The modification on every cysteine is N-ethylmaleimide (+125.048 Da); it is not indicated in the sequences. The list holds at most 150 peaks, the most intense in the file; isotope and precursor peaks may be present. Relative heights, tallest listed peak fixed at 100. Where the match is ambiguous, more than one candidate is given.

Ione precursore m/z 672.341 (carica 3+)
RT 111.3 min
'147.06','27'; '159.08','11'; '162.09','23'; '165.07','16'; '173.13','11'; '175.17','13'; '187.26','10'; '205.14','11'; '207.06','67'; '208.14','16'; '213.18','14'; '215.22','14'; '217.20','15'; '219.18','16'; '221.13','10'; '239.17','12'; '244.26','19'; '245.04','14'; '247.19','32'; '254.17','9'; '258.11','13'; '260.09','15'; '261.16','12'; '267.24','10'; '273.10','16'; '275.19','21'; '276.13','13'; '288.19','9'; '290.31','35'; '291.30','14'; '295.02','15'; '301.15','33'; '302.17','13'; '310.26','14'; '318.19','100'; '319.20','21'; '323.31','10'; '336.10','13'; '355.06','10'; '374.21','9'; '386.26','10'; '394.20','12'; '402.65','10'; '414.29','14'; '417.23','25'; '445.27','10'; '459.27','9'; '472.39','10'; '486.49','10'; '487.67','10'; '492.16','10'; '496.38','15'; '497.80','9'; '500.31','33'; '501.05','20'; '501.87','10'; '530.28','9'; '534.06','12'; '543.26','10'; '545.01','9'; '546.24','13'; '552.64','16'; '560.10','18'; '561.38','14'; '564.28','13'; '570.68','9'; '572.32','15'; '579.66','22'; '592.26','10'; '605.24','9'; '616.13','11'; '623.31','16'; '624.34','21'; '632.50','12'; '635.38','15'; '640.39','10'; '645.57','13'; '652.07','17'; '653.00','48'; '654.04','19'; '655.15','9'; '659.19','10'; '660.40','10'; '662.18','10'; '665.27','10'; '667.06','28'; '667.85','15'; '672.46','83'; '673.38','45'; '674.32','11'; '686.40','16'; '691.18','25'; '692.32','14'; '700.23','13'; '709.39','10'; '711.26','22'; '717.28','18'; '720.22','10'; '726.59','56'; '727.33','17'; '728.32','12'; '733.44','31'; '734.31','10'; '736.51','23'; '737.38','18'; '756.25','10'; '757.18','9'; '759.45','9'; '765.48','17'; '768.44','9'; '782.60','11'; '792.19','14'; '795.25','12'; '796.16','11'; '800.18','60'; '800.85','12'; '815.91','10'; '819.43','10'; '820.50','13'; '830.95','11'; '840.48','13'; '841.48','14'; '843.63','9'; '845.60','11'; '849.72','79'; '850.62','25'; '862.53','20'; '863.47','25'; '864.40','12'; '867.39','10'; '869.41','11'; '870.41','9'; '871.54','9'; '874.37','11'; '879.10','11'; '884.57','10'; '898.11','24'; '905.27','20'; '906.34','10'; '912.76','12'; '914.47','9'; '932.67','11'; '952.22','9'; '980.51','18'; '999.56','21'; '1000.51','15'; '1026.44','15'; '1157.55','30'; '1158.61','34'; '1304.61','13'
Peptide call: (+26.02)-YQVFFFGTHETAFLGPK
Posterior probability: 0.85
Alternative assignments: anything else (0.15)
Theoretical neutral mass: 2013.9989 Da; Bond coverage: 12 of 16; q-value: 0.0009; Order not fixed by the main ion series: Y1-Q2, G7-T8, T11-A12, G15-P16
Labelled peaks:
- y1, 147.06
- a1, 162.09
- y3, 301.15
- b2, 318.19
- y4, 414.29
- b3, 417.23
- y9^2, 500.31
- b4-18, 546.24
- y5, 561.38
- b4, 564.28
- y12^2, 653.00
- b5, 711.26
- y13^2, 726.59
- y7, 733.44
- y7 13C, 734.31
- y14^2, 800.18
- y15^2, 849.72
- y8, 862.53
- y9, 999.56
- y9 13C, 1000.51
- y11, 1157.55
- y12, 1304.61

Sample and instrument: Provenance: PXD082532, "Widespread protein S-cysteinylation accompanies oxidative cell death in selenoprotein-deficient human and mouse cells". The study's record names Homo sapiens and Mus musculus. In situ TCA precipitation, lysis with NEM thiol blocking, acetone re-precipitation, in-gel trypsin digestion; C18 nanoLC 130-min gradient, Orbitrap Fusion Lumos with FAIMS (-40/-55/-70 V), DDA with HCD and ion-trap MS2. Recorded for this sample: extract: in-gel tryptic digest. Proteins were subjected to digestion with trypsin. Spectra were acquired by HCD fragmentation; the instrument was Orbitrap Fusion Lumos. Fragment masses are of low resolution, good to about 0.5 m/z.